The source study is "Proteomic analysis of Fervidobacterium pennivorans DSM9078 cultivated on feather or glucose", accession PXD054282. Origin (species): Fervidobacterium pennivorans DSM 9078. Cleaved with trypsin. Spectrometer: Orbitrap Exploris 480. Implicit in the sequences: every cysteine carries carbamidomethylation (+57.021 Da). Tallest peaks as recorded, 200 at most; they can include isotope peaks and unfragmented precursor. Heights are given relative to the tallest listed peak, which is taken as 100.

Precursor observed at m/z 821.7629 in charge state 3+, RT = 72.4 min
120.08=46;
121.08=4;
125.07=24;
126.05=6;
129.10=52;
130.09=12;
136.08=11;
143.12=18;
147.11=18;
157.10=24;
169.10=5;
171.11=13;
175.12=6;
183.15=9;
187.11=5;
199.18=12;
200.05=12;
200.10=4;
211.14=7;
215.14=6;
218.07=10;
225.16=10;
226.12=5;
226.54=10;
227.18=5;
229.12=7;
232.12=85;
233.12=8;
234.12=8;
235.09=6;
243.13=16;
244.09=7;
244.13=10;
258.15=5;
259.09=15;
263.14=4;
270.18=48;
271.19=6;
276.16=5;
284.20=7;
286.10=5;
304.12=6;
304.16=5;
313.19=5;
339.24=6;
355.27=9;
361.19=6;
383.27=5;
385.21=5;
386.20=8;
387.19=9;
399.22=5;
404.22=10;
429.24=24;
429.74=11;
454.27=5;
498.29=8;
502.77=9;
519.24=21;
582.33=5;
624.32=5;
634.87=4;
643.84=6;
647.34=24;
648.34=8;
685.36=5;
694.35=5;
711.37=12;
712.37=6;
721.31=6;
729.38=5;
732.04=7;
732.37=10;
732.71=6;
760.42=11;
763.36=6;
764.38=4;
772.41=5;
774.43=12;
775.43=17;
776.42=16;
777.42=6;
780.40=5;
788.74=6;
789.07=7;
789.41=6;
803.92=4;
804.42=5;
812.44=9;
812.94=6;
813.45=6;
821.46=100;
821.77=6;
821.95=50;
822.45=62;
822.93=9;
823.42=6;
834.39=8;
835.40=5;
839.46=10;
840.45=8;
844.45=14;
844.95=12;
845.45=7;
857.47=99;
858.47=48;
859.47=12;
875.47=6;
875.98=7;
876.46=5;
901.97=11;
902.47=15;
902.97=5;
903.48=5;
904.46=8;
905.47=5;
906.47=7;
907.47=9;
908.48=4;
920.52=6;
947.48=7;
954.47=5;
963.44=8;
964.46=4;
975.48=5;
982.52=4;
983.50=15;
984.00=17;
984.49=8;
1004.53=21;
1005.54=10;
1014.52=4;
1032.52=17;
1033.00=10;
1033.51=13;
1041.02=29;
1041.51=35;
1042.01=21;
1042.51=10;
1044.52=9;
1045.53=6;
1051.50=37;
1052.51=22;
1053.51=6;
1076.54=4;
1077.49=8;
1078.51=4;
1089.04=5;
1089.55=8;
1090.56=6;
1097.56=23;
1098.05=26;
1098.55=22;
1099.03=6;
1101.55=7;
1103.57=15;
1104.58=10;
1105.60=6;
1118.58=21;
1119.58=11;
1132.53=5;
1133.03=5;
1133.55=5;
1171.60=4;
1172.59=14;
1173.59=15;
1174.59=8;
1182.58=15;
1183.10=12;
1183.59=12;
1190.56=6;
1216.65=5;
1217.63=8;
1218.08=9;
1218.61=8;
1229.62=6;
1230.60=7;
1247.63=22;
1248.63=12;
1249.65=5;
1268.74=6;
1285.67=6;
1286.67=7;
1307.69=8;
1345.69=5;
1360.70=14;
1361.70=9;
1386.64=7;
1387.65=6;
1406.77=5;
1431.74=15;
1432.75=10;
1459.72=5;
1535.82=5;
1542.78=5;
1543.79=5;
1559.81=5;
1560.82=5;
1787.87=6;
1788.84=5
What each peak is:
147.11  y1 +K
276.16  y2 +E
404.22  y3 +Q
519.24  y4 +D
647.34  y5 +K
760.42  y6 +I
857.47  y7 +P
429.24  y7(2+)
1004.53  y8 +F
502.77  y8(2+)
1118.58  y9 +N
1247.63  y10 +E
624.32  y10(2+)
1360.70  y11 +L
1431.74  y12 +A
1559.81  y13 +Q
844.45  y14(2+) +K
901.97  y15(2+) +D
983.50  y16(2+) +Y
1041.02  y17(2+) +D
1097.56  y18(2+) +I
732.04  y18(3+)
788.74  y20(3+) +GI
157.10  b2 +VG
270.18  b3 +I
383.27  b4 +I
498.29  b5 +D
1103.57  b10
1216.65  b11 +L
1345.69  b12 +E
130.09  y1-NH3
258.15  y2-H2O
386.20  y3-H2O
387.19  y3-NH3
839.46  y7-H2O
1101.55  y9-NH3
1229.62  y10-H2O
1230.60  y10-NH3
1542.78  y13-NH3
1089.04  y18-NH3(2+)
1014.52  b9-H2O
129.10  a2
355.27  a4
143.12  internal GI-CO
171.11  internal GI
183.15  internal PI-CO
199.18  internal II-CO
200.10  internal QA
211.14  internal PI
215.14  internal LE-CO
227.18  internal II
229.12  internal ID
243.13  internal LE
244.09  internal EN
284.20  internal GII
313.19  internal QAL
339.24  internal PIK
399.22  internal GIID
454.27  internal PIKD
582.33  internal PIKDQ
711.37  internal PIKDQE
120.08  imm. F
136.08  imm. Y
121.08  imm. F 13C
271.19  b3 13C
429.74  y7(2+) 13C
648.34  y5 13C
712.37  internal PIKDQE 13C
732.37  y18(3+) 13C
732.71  y18(3+) 13C2
789.07  y20(3+) 13C
789.41  y20(3+) 13C2
840.45  y7-H2O 13C
844.95  y14(2+) 13C
845.45  y14(2+) 13C2
858.47  y7 13C
859.47  y7 13C2
902.47  y15(2+) 13C
902.97  y15(2+) 13C2
903.48  y15(2+) 13C3
984.00  y16(2+) 13C
1005.54  y8 13C
1041.51  y17(2+) 13C
1042.01  y17(2+) 13C2
1042.51  y17(2+) 13C3
1089.55  y18-NH3(2+) 13C
1098.05  y18(2+) 13C
1098.55  y18(2+) 13C2
1104.58  b10 13C
1119.58  y9 13C
1248.63  y10 13C
1361.70  y11 13C
1432.75  y12 13C
1543.79  y13-NH3 13C
1560.82  y13 13C
Candidate: VGIIDYDKQALENFPIKDQEK
Est. probability: 0.99
Modified residues: none
Chemical formula: C111H175N27O36
Share of listed intensity explained: 54%
Bonds covered: 20 of 20
Organism: Fervidobacterium pennivorans
Observed mass: 2462.267 Da
Residues whose order the peaks leave open: none